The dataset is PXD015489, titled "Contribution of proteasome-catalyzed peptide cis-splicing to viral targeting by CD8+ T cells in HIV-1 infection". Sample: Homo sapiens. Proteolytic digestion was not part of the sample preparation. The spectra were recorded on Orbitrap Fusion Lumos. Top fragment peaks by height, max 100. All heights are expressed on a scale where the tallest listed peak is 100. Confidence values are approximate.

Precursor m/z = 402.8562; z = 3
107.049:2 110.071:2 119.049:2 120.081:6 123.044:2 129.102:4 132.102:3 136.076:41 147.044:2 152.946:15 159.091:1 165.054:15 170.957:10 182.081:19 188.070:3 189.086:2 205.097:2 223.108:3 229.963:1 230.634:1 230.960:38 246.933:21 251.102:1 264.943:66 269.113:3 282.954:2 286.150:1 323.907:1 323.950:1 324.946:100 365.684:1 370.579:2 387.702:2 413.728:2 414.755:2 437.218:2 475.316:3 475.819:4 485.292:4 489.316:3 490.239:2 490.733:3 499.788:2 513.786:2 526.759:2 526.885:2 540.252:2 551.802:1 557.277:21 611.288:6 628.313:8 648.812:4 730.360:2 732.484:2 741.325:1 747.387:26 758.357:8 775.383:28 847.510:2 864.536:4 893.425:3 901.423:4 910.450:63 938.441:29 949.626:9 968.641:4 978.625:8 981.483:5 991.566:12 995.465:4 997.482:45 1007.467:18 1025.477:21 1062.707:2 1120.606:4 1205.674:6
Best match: RERDAFYSY - 0.99
Modifications: none
Formula: C54H75N15O17
Theoretical neutral mass: 1205.5465 Da
Organism: Homo sapiens
Precursor neutral mass: 1205.547 Da
Fragment annotation: y_1 +Y = 182.081; y_2 +S = 269.113; b_2 +RE = 286.150; b_4 +RD = 557.277; b_5 +A = 628.313; b_6 +F = 775.383; b_7 +Y = 938.441; b_8 +S = 1025.477; y_2-H2O = 251.102; b_4-NH3 = 540.252; b_5-NH3 = 611.288; b_6-NH3 = 758.357; b_8-H2O = 1007.467; a_6 = 747.387; a_7 = 910.450; a_8 = 997.482; int(RDAF) = 490.239; Imm-F = 120.081; Imm-Y = 136.076